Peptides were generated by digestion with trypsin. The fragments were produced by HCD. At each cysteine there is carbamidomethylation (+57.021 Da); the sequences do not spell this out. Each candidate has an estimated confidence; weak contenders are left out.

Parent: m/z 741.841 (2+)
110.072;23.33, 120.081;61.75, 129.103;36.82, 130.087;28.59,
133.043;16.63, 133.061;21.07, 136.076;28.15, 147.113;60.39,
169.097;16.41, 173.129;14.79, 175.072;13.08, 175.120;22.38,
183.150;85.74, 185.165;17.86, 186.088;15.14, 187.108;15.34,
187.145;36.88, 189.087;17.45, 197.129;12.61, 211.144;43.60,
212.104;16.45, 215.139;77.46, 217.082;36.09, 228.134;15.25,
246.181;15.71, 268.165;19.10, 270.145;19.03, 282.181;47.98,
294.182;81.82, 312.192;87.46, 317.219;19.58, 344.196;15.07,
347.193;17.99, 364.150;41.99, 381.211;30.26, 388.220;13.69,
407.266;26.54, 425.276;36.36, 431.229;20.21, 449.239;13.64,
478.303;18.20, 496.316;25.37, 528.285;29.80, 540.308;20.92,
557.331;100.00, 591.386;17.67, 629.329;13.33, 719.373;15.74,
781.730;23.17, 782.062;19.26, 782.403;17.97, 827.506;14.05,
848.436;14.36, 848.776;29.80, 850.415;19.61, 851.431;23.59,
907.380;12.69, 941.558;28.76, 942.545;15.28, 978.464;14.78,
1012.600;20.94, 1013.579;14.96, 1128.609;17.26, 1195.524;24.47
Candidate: SSLGCQMCELAVK, probability 90%
PTMs: only the fixed ones
Elemental formula: C59H103N17O21S3
Share of listed intensity explained: 16%
Precursor neutral mass: 1481.667 Da
Ion assignments:
  147.11 y1
  246.18 y2
  317.22 y3
  719.37 y6
  850.42 y7
  978.46 y8
  1195.52 y10
  175.07 b2
  129.10 y1-H2O
  130.09 y1-NH3
  270.15 b3-H2O
  133.04 C(cam) immonium